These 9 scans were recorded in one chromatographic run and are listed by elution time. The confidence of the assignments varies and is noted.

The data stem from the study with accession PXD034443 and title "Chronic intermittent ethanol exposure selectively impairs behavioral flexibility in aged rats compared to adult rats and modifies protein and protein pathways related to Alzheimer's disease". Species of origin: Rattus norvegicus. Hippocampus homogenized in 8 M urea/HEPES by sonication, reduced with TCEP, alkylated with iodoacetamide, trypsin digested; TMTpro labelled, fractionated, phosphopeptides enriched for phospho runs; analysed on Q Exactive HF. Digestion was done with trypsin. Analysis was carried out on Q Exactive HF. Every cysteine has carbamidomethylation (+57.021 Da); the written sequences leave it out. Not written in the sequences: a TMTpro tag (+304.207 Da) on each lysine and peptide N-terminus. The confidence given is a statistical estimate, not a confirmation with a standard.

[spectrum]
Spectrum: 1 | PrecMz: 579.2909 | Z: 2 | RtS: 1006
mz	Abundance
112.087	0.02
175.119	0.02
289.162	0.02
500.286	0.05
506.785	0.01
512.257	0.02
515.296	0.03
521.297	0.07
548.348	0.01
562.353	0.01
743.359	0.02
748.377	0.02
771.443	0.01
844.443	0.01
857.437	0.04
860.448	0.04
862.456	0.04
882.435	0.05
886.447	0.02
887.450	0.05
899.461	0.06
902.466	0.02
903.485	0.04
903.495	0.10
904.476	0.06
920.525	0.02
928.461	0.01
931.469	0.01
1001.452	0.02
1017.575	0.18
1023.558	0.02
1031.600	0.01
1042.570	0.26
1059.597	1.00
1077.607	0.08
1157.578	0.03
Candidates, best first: {"SRPGS(+79.97)GGR": 0.85}
Peak assignments: y1+ at 175.119 | y3+ at 289.162 | b2+ at 548.348 | y6-H3PO4+ at 512.257 | b5-H3PO4+ at 771.443 | parent+ at 1157.578 | imm(R-NH3) at 112.087

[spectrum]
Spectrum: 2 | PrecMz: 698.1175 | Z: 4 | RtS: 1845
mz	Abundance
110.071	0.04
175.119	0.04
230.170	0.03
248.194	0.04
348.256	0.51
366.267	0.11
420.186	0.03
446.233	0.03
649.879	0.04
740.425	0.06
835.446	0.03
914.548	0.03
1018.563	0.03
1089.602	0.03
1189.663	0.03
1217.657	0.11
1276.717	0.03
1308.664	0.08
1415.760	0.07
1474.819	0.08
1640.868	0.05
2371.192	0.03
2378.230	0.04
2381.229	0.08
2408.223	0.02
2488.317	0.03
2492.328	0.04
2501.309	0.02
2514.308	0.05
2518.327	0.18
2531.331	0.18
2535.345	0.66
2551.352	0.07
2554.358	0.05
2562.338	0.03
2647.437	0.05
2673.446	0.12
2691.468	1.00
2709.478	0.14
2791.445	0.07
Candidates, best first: {"ARPYPEAQPTPQHHS(+79.97)TKR": 0.65, "ARPYPEAQPTPQHHST(+79.97)KR": 0.25}
The peaks do not settle the modification site.
Peak assignments (first sequence): y1+ at 175.119 | b6+ at 1018.563 | b7+ at 1089.602 | b8+ at 1217.657 | b10+ at 1415.760 | b12+ at 1640.868 | y5-H3PO4+ at 914.548 | y8-H3PO4+ at 1276.717 | y10-H3PO4+ at 1474.819 | a1+ at 348.256 | a8+ at 1189.663 | imm(H) at 110.071

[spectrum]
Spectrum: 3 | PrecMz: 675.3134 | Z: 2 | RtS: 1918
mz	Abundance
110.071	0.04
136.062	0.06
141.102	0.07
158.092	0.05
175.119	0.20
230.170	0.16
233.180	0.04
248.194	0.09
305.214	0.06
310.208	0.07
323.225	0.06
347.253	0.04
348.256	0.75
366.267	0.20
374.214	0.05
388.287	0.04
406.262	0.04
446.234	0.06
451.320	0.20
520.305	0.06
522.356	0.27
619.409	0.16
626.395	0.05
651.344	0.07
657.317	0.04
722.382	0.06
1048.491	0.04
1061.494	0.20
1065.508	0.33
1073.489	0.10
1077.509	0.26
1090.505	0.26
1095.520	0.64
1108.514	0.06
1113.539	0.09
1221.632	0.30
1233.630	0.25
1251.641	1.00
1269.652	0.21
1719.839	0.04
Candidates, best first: {"TNMASS(+79.97)AQR": 0.50, "TNMAS(+79.97)SAQR": 0.40}
The peaks do not settle the modification site.
Peak assignments (first sequence): y1+ at 175.119 | y3+ at 374.214 | b1+ at 406.262 | b2+ at 520.305 | b3+ at 651.344 | b4+ at 722.382 | y1-NH3+ at 158.092 | cleaved tag at 305.214

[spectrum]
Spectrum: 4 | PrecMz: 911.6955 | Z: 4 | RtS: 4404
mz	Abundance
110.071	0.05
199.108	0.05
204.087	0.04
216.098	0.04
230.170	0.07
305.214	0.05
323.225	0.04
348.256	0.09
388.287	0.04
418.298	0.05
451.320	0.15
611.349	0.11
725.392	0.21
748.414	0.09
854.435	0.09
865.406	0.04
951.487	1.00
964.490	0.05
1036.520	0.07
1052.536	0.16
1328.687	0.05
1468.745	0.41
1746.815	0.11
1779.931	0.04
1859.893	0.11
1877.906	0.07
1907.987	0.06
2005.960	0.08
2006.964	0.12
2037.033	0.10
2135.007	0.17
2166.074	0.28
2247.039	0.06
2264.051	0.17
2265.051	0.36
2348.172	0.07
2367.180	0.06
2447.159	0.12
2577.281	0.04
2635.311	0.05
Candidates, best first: {"LGASDSEAHRAS(+79.97)PTLQEEISQTPENCK": 0.98}
Peak assignments: y1+ at 451.320 | y2+ at 611.349 | y3+ at 725.392 | y4+ at 854.435 | y5+ at 951.487 | y6+ at 1052.536 | b1+ at 418.298 | b5+ at 748.414 | b7+ at 964.490 | b10+ at 1328.687 | b15+ at 1877.906 | b16+ at 2005.960 | b17+ at 2135.007 | b18+ at 2264.051 | b12-H3PO4+ at 1468.745 | b14-H2O+ at 1746.815 | b15-H3PO4+ at 1779.931 | b15-H2O+ at 1859.893 | b16-H3PO4+ at 1907.987 | b17-H3PO4+ at 2037.033 | b18-H3PO4+ at 2166.074 | b18-NH3+ at 2247.039 | b20-NH3+ at 2447.159 | PT internal at 199.108 | SQ internal at 216.098 | imm(H) at 110.071 | cleaved tag at 305.214 | b16+ iso1 at 2006.964 | b18+ iso1 at 2265.051

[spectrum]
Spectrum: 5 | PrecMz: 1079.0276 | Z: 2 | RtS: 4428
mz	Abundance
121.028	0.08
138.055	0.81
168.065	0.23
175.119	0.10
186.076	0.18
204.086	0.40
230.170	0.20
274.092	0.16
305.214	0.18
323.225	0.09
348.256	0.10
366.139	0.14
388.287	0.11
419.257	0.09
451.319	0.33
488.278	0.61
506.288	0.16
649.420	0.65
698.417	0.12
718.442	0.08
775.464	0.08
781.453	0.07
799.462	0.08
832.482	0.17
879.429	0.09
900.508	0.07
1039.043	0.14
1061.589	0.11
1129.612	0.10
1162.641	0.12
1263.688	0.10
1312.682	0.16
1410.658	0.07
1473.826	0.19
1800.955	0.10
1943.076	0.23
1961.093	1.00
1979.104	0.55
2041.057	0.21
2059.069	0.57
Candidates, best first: {"GGS(+79.97)PLTTTQGGS(+79.97)PTK": 0.99}
Peak assignments: y1+ at 451.319 | y3+ at 649.420 | b2+ at 419.257 | y4-H3PO4+ at 718.442 | y5-H3PO4+ at 775.464 | y6-H3PO4+ at 832.482 | y8-H3PO4+ at 1061.589 | y9-H3PO4+ at 1162.641 | y10-H3PO4+ at 1263.688 | y12-H3PO4+ at 1473.826 | b3-H3PO4+ at 488.278 | b5-H3PO4+ at 698.417 | b6-H3PO4+ at 799.462 | b6-H2O+ at 879.429 | b7-H3PO4+ at 900.508 | b9-H3PO4+ at 1129.612 | b12-H3PO4+ at 1410.658 | cleaved tag at 305.214

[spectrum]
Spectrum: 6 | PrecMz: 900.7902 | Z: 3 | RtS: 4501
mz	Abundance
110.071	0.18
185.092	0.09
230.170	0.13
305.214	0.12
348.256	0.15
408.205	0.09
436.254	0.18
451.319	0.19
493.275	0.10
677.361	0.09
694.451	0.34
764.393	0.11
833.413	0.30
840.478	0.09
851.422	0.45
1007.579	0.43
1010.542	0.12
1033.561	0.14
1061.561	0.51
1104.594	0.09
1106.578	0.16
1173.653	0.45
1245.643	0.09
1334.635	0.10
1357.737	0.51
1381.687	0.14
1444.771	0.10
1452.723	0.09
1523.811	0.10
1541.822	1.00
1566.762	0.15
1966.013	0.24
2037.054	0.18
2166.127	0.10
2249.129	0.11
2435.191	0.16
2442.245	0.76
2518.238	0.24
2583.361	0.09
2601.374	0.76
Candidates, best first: {"MGPSSSPIPSPSPS(+79.97)PTDSKR": 0.95}
Peak assignments: y3+ at 694.451 | y6+ at 1007.579 | b1+ at 436.254 | b2+ at 493.275 | b4+ at 677.361 | b5+ at 764.393 | b6+ at 851.422 | b8+ at 1061.561 | b10+ at 1245.643 | y8-H3PO4+ at 1173.653 | y10-H3PO4+ at 1357.737 | y11-H3PO4+ at 1444.771 | y12-H3PO4+ at 1541.822 | b6-H2O+ at 833.413 | a8+ at 1033.561 | PS internal at 185.092 | cleaved tag at 305.214

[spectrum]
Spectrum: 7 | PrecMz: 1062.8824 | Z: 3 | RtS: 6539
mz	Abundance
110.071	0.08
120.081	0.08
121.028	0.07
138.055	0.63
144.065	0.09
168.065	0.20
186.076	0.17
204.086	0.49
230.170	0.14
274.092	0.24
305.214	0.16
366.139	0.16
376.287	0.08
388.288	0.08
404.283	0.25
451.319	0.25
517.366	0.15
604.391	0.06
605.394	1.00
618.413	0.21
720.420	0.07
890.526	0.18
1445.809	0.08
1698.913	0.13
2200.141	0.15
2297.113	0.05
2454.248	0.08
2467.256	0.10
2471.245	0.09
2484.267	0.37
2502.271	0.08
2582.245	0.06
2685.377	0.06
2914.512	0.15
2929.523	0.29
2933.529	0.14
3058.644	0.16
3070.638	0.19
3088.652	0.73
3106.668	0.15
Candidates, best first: {"VLTPT(+79.97)QVMNRPSSISWDGLDPGK": 0.55, "VLTPTQVMNRPSSIS(+79.97)WDGLDPGK": 0.20, "VLTPTQVMNRPSS(+79.97)ISWDGLDPGK": 0.10, "VLTPTQVMNRPS(+79.97)SISWDGLDPGK": 0.05}
The peaks do not settle the modification site.
Peak assignments (first sequence): y1+ at 451.319 | y3+ at 605.394 | y4+ at 720.420 | y6+ at 890.526 | b1+ at 404.283 | b2+ at 517.366 | b3+ at 618.413 | b17+ at 2297.113 | b20+ at 2582.245 | y20-H3PO4+ at 2471.245 | y22-H3PO4+ at 2685.377 | b20-H3PO4+ at 2484.267 | a1+ at 376.287 | cleaved tag at 305.214

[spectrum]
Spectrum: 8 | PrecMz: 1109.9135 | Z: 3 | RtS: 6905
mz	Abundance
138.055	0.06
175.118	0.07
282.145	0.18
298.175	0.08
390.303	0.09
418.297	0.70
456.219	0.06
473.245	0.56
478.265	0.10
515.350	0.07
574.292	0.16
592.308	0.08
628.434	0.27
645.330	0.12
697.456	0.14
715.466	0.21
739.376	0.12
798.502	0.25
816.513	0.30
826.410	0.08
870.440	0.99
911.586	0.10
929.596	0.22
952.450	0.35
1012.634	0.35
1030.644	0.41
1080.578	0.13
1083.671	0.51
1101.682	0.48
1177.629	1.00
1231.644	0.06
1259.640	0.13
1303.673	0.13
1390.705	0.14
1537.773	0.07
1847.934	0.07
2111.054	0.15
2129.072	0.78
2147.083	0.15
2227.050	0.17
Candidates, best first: {"LPLSTLTAPPSPVNFSGS(+79.97)PPLPQATPSNR": 0.98}
Peak assignments: y1+ at 175.118 | y4+ at 473.245 | y5+ at 574.292 | y6+ at 645.330 | y8+ at 870.440 | y10+ at 1080.578 | y11+ at 1177.629 | y21+ at 2227.050 | b1+ at 418.297 | b2+ at 515.350 | b3+ at 628.434 | b4+ at 715.466 | b5+ at 816.513 | b6+ at 929.596 | b7+ at 1030.644 | b8+ at 1101.682 | y4-NH3+ at 456.219 | y13-H3PO4+ at 1303.673 | y14-H3PO4+ at 1390.705 | y15-H3PO4+ at 1537.773 | y16-H3PO4++ at 826.410 | y18-H3PO4+ at 1847.934 | y21-H3PO4+ at 2129.072 | b4-H2O+ at 697.456 | b5-H2O+ at 798.502 | b6-H2O+ at 911.586 | b7-H2O+ at 1012.634 | b8-H2O+ at 1083.671 | a1+ at 390.303 | PPS internal at 282.145 | PLS internal at 298.175 | PPSPV internal at 478.265 | PPSPVN internal at 592.308

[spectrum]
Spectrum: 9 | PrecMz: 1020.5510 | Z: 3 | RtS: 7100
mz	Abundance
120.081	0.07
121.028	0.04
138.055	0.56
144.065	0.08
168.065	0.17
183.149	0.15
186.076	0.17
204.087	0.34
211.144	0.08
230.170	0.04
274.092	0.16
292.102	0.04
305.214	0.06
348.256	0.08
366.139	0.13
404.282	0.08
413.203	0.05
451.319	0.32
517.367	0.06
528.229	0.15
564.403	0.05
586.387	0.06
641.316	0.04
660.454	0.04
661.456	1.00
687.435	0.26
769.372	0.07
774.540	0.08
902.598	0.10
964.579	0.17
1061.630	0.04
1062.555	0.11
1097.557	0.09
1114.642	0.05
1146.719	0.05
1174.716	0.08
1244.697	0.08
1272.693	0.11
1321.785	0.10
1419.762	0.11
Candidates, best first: {"VIS(+79.97)TPPT(+79.97)PIFPISDDIGAIPIK": 0.50, "VIST(+79.97)PPT(+79.97)PIFPISDDIGAIPIK": 0.50}
The peaks do not settle the modification site.
Peak assignments (first sequence): y1+ at 451.319 | y2+ at 564.403 | y3+ at 661.456 | y4+ at 774.540 | y6+ at 902.598 | b1+ at 404.282 | b2+ at 517.367 | b3-H3PO4+ at 586.387 | b4-H3PO4+ at 687.435 | b7-H3PO4+ at 1062.555 | b9-H3PO4+ at 1272.693 | b10-H3PO4+ at 1419.762 | PI-CO internal at 183.149 | PI internal at 211.144 | PISD internal at 413.203 | PISDD internal at 528.229 | PISDDI internal at 641.316 | imm(F) at 120.081 | cleaved tag at 305.214